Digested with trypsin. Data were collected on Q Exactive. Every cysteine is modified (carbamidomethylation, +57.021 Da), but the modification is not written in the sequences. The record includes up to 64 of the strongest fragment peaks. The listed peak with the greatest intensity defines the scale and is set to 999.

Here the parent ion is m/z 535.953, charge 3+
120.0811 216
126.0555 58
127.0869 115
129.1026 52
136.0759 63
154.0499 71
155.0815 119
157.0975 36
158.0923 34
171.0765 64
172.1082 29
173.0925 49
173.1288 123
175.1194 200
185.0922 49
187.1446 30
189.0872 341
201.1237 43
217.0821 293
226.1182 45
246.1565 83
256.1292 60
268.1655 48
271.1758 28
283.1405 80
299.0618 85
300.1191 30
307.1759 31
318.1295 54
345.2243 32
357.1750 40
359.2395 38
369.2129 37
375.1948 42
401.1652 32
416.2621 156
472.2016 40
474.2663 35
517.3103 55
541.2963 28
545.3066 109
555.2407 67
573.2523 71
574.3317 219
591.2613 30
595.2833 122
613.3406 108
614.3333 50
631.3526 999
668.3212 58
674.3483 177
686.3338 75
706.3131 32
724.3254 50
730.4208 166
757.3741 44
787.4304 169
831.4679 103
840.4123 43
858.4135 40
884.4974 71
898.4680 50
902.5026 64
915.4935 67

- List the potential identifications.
  SETTATLATVGGTGALR (secure)

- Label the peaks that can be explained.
  175.1194	y1 +R
359.2395	y3 +AL
416.2621	y4 +G
517.3103	y5 +T
574.3317	y6 +G
631.3526	y7 +G
730.4208	y8 +V
831.4679	y9 +T
902.5026	y10 +A
217.0821	b2 +SE
318.1295	b3 +T
591.2613	b6 +TAT
158.0923	y1-NH3
271.1758	y2-NH3
613.3406	y7-H2O
307.1759	y7-H2O++
884.4974	y10-H2O
300.1191	b3-H2O
401.1652	b4-H2O
472.2016	b5-H2O
573.2523	b6-H2O
686.3338	b7-H2O
757.3741	b8-H2O
858.4135	b9-H2O
189.0872	a2
129.1026	internal VG-CO
155.0815	internal TA-H2O
157.0975	internal VG
173.0925	internal TA
173.1288	internal TV-CO
201.1237	internal TV

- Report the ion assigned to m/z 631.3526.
  The ion at m/z 631.3526 is y7, corresponding to the last 7 residues (GGTGALR), charge 1+.

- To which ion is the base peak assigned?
  The ion observed at m/z 631.3526 is y7. It represents the last 7 residues (GGTGALR), charge 1+.